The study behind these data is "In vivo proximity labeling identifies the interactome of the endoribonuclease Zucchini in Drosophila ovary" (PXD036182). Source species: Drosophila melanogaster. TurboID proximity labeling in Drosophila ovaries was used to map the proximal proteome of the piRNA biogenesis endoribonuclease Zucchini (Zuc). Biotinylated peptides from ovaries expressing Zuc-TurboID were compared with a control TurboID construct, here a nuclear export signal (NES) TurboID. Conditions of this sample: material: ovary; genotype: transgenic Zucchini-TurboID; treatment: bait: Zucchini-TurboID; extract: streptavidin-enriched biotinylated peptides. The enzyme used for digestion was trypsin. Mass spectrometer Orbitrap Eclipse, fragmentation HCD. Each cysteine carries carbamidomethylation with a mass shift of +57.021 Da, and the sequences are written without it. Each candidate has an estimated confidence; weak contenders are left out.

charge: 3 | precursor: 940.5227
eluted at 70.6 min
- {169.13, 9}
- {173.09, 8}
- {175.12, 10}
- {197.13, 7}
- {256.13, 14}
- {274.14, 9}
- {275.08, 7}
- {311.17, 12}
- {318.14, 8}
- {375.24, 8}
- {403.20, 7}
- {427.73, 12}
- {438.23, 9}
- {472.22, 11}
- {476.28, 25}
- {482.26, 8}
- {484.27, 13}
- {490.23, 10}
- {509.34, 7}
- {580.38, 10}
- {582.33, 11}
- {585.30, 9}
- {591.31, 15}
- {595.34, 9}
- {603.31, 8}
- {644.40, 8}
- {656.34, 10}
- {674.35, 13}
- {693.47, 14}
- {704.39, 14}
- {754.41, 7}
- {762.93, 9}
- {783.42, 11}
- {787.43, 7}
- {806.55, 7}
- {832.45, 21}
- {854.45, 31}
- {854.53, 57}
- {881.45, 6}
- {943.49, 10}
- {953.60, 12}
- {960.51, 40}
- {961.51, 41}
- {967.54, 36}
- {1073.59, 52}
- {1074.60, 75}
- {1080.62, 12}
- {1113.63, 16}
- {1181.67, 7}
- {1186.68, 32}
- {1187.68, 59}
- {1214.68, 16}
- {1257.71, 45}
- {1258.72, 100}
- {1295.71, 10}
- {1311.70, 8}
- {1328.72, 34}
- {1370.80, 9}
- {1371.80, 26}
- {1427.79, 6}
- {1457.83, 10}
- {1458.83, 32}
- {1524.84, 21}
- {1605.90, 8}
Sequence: NCPKALVAIITNPVNTCVPIAAEILK
Match confidence: 0.99
Other contenders: none in contention
Chemical formula: C125H215N33O36S2
Error: +0.5 ppm
Share of listed intensity explained: 33%
Bonds covered: 14 of 25
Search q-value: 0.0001
Taxon: Drosophila melanogaster
Fragment assignments:
275.08 → b2
311.17 → NPV internal
427.73 → b8 2+
482.26 → PIAAE internal
484.27 → b9 2+
509.34 → PKALV internal
580.38 → PKALVA internal
582.33 → b11-H2O 2+
595.34 → PIAAEI internal
644.40 → y6
754.41 → y14-NH3 2+
762.93 → y14 2+
783.42 → b7
854.45 → b8
854.53 → y8
953.60 → y9
967.54 → b9
1080.62 → b10
1113.63 → y10
1181.67 → b11
1214.68 → y11
1295.71 → b12
1311.70 → y12-NH3
1328.72 → y12
1427.79 → y13
1524.84 → y14
Probably mixed in: TATFSIAILQQIDTSIR, 2+, precursor 939.52. Ions: b2 173.09, y1 175.12, b3 274.14, y3 375.24, y4 476.28, y5 591.31, y6 704.39, y7 832.45, y8 960.51, y9 1073.59, y10 1186.68, y11 1257.71, y12 1370.80, y13 1457.83